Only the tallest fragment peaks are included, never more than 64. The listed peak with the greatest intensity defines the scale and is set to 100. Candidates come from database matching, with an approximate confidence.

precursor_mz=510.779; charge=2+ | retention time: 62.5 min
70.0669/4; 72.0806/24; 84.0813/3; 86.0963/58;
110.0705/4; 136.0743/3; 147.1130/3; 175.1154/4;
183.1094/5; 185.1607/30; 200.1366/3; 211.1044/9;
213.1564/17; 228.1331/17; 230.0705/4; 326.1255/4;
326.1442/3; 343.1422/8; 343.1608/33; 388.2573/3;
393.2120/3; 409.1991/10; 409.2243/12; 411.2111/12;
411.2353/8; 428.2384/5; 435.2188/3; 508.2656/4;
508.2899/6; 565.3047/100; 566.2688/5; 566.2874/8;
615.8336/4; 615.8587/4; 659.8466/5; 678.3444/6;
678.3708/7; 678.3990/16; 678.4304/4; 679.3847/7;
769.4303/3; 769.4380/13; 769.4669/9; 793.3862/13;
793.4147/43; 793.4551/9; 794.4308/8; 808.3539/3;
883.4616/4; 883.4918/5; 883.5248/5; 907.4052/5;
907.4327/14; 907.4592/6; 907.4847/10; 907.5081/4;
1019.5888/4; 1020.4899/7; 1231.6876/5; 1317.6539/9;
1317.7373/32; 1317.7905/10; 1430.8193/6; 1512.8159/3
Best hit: LNDLGVSFR (99%)
PTMs: none
Molecular formula: C45H73N13O14
Monoisotopic mass: 1019.5400 Da
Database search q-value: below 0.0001
From protein: DNA-directed RNA polymerase subunit alpha (rpoA, A5VLH9)
Location: 303-311
Protein's organism: Limosilactobacillus reuteri
Precursor neutral mass: 1019.543 Da
Order not fixed by the main ion series: S7-F8
Ion assignments:
72.0806  Imm-V
86.0963  Imm-L/I
175.1154  y1
200.1366  a2
211.1044  b2-NH3
228.1331  b2
326.1255  b3-NH3
343.1608  b3
409.2243  y3
508.2899  y4
565.3047  y5
678.3990  y6
793.4147  y7
794.4308  y7 isotope
907.4592  y8

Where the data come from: Sample conditions: organism: Lactobacillus reuteri; strain: ATCC 23272; material: cell pellet; time: 60 h growth; medium: MRS broth, anaerobic. The proteins were cleaved with trypsin. The mass spectrometer used for acquisition was TripleTOF 5600.